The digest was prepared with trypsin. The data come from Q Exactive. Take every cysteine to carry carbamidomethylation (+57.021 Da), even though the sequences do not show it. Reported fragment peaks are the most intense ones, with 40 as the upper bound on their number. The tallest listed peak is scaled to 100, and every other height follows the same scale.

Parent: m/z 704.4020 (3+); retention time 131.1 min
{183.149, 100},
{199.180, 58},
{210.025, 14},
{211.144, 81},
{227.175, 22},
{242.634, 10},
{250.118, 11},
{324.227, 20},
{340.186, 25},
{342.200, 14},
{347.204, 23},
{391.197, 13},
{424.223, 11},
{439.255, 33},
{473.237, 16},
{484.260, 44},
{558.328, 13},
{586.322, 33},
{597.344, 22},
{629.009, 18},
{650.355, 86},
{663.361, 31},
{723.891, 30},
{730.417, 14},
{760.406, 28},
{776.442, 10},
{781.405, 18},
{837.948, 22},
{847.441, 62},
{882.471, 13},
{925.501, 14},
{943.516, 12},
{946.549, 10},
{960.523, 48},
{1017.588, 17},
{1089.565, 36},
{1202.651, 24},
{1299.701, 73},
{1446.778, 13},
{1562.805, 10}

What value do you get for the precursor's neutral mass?
Applying (m/z − 1.00728) × 3 yields 2110.184 Da.

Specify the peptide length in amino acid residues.
Its length is 18 residues.

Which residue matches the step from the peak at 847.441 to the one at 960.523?
Observed 113.082, residue mass 113.084, matched to leucine or isoleucine (L/I).

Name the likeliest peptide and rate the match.
* LLPLLDFPLELSYLHATR, very high

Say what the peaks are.
183.149 int LP-CO, 199.180 a2, 211.144 int LP, 227.175 b2, 242.634 y4^2, 324.227 b3, 340.186 int PLE, 342.200 int LLD, 347.204 y3, 424.223 y7^2, 439.255 int PLLD, 473.237 int LDFP, 484.260 y4, 586.322 int PLLDF, 597.344 y5, 629.009 y16^3, 650.355 y11^2, 723.891 y12^2, 760.406 y6, 781.405 y13^2, 837.948 y14^2, 847.441 y7, 960.523 y8, 1089.565 y9, 1202.651 y10, 1299.701 y11, 1446.778 y12